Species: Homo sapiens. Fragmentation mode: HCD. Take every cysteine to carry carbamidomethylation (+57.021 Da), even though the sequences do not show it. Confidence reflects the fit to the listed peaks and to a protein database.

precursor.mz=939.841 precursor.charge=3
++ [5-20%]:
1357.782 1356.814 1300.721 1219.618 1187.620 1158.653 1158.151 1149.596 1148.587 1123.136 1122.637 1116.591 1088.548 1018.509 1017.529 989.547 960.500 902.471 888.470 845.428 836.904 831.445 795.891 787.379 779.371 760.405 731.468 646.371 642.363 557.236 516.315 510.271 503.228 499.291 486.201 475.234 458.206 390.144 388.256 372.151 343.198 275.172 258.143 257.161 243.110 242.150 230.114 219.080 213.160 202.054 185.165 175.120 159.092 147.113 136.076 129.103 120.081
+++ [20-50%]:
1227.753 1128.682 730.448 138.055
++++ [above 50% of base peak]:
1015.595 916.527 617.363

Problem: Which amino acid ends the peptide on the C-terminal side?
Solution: Lysine, K.

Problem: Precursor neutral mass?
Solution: Multiplying (m/z − 1.00728) by 3 gives a neutral mass of 2816.501 Da.

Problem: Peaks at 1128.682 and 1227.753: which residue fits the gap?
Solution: They sit 99.071 apart, and that matches valine (V) (residue mass 99.068).

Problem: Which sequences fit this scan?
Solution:
- AM[+15.9949]NGLAGPLHGLANQEVLVWLTQLQK	very strong, 99%

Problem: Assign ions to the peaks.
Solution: 916.527 -> y7; 1015.595 -> y8; 617.363 -> y5; 1128.682 -> y9; 730.448 -> y6; 1227.753 -> y10; 516.315 -> y4; 388.256 -> y3; 1158.653 -> y21^2+i; 219.080 -> b2; 795.891 -> b16^2; 475.234 -> a5; 390.144 -> b4; 845.428 -> b17^2; 486.201 -> b5-NH3; 787.379 -> b16-NH3^2; 258.143 -> y2-NH3; 1123.136 -> y20^2+i; 275.172 -> y2; 147.113 -> y1; 242.150 -> QL internal; 1149.596 -> b12+i; 159.092 -> imm. W; 1148.587 -> b12; 185.165 -> VL-CO internal; 503.228 -> b5; 1158.151 -> y21^2; 129.103 -> y1-H2O; 213.160 -> VL internal; 1219.618 -> b13; 510.271 -> b6-CH4SO; 243.110 -> NQ internal; 499.291 -> y4-NH3; 230.114 -> TQ internal; 257.161 -> y2-H2O; 836.904 -> b17-NH3^2; 343.198 -> LTQ internal; 372.151 -> NQE internal; 557.236 -> b6-NH3; 1122.637 -> y20^2

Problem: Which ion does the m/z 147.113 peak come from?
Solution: For m/z 147.113, the assignment is y1: the last residue (K), charge 1+.

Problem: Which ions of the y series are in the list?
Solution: y1, y2, y3, y4, y5, y6, y7, y8, y9, y10, y20 and y21.

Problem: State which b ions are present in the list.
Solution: b2, b4, b5, b12, b13, b16 and b17.